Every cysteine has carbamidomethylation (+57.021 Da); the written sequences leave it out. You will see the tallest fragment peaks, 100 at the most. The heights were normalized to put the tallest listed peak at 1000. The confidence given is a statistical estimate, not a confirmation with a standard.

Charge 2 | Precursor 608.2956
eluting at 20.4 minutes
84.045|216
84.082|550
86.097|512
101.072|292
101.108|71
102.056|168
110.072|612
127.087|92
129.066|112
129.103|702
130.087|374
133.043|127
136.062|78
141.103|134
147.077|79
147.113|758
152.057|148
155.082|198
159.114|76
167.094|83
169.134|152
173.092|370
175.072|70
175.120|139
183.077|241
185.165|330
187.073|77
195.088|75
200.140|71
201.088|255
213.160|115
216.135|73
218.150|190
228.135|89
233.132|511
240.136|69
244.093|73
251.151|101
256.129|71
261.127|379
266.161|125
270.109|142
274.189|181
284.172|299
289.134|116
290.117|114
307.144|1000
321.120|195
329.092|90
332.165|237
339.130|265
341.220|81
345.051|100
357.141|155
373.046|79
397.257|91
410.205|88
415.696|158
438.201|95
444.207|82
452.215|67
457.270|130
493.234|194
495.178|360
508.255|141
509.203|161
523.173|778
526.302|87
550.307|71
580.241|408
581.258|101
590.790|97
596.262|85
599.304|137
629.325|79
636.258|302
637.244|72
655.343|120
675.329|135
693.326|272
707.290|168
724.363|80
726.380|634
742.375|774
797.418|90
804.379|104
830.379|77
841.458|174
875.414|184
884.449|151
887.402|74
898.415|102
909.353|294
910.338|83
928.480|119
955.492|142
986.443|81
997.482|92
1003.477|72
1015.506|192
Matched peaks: 147.11 = y(1) +K | 284.17 = y(2) +H | 397.26 = y(3) +L | 526.30 = y(4) +E | 655.34 = y(5) +E | 742.38 = y(6) +S | 928.48 = y(8) +SV | 1015.51 = y(9) +S | 508.26 = y(9)++ | 201.09 = b(2) +EA | 129.10 = y(1)-H2O | 130.09 = y(1)-NH3 | 266.16 = y(2)-H2O | 724.36 = y(6)-H2O | 183.08 = b(2)-H2O | 270.11 = b(3)-H2O | 357.14 = b(4)-H2O | 102.06 = a(1) | 173.09 = a(2) | 84.05 = imm E-H2O | 84.08 = imm K-NH3 | 86.10 = imm L/I | 101.11 = imm K | 110.07 = imm H
Proposed peptide: EASSVSEELHK, 99%
Chemical formula: C50H82N14O21
Monoisotopic mass: 1214.5779 Da
Intensity explained: 36%
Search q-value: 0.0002
Protein: Alpha-ketoglutarate-dependent dioxygenase FTO (FTO, Q9C0B1)
Location: 53-63
Organism: Homo sapiens
Neutral mass: 1214.577 Da
Probable second peptide in the scan: IVQAEGEAEAAK/2 at m/z 608.32, with 213.16 = b(2) | 218.15 = y(2) | 341.22 = b(3) | 675.33 = y(7) | 804.38 = y(8) | 875.41 = y(9) | 1003.48 = y(10)

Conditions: The sample was sourced from Homo sapiens. The sample: time: 1 h; method: label-free. The digesting enzyme was trypsin. Precursors were fragmented using HCD.